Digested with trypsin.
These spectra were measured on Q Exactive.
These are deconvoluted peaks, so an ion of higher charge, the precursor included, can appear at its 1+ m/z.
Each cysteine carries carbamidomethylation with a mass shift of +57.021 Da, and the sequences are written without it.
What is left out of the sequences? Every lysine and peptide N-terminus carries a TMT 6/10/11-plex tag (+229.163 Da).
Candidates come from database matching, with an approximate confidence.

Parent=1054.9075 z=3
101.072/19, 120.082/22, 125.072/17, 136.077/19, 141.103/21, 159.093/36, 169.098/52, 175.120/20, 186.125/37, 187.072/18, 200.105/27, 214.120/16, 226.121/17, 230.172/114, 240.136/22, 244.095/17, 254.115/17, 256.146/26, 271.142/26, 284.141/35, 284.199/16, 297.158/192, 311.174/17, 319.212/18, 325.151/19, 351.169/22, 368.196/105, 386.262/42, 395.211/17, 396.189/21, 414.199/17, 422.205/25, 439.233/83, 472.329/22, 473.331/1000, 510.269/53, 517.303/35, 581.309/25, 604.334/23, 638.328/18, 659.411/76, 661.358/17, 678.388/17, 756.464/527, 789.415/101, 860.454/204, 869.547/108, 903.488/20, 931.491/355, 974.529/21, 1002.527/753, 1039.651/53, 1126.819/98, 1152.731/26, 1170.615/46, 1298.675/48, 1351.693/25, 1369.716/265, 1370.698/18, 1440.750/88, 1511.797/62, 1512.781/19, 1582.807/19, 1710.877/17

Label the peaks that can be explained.
473.331	y2 +PK
659.411	y3 +W
756.464	y4 +P
869.547	y5 +L
1039.651	y7 +GL
1152.731	y8 +L
386.262	b2 +GV
517.303	b3 +M
604.334	b4 +S
661.358	b5 +G
789.415	b6 +Q
860.454	b7 +A
931.491	b8 +A
1002.527	b9 +A
1170.615	b11 +PA
1298.675	b12 +Q
1369.716	b13 +A
1440.750	b14 +A
1511.797	b15 +A
1710.877	b18 +AGA
1351.693	b13-H2O
974.529	a9
141.103	int AP-CO
169.098	int AP
187.072	int GE
200.105	int QA
214.120	int AAA
240.136	int AAP
244.095	int GGE
256.146	int PW-CO
271.142	int QAA
284.141	int PW
284.199	int LGL
297.158	int PAQ
311.174	int AAAP
368.196	int APAQ
439.233	int PAQAA
510.269	int PAQAAA
101.072	imm. Q
159.093	imm. W
230.172	whole tag

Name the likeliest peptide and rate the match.
GVMSGQAAAPAQAAAAGAGGGELGLLPWPK
Confidence: 99%

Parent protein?
Dihydrolipoyllysine-residue acetyltransferase component of pyruvate dehydrogenase complex (pdhB, Q59098), residues 289 to 318 (not unique: other genes encoding it, 1).

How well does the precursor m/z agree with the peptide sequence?
Theory gives m/z 1054.9093; the error is then -1.7 ppm.